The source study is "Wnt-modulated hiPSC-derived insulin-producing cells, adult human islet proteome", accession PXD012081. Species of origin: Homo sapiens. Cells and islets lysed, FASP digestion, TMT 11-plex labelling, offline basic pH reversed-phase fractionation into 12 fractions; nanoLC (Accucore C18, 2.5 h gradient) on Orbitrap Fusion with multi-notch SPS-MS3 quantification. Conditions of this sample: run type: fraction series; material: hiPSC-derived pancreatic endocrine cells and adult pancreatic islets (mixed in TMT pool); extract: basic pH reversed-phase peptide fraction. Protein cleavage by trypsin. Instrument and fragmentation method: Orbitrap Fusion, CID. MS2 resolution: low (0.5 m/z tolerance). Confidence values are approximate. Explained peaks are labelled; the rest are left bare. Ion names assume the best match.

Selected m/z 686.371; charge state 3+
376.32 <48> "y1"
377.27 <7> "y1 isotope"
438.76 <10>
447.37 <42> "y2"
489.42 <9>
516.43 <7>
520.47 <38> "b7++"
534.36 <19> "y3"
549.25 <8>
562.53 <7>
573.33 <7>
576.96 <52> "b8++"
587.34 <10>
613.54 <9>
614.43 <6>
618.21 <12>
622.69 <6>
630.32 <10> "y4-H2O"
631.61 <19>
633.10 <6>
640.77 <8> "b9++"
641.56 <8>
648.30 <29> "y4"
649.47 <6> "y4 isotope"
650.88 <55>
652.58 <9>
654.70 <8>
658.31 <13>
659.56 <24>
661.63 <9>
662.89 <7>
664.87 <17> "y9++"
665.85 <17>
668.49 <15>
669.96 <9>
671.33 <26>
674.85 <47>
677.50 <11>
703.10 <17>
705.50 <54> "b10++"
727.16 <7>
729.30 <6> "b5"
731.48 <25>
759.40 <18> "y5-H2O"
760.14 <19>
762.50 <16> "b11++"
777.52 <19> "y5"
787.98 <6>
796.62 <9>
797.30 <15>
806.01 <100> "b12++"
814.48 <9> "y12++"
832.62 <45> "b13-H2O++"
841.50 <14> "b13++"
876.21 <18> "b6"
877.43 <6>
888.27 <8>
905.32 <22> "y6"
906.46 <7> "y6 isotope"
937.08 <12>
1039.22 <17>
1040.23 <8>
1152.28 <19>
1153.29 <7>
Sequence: [TMT6plex]-ISEGLM[Oxidation]YLQENSAK[TMT6plex]
Estimated confidence: 99%
Other contenders: n/a
Cleavages seen: 10 of 13
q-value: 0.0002
Protein: Glypican-2 (GPC2, Q8N158)
Location: 324-337
Observed mass: 2056.091 Da
Order taken from the database: I1-S2, E3-L5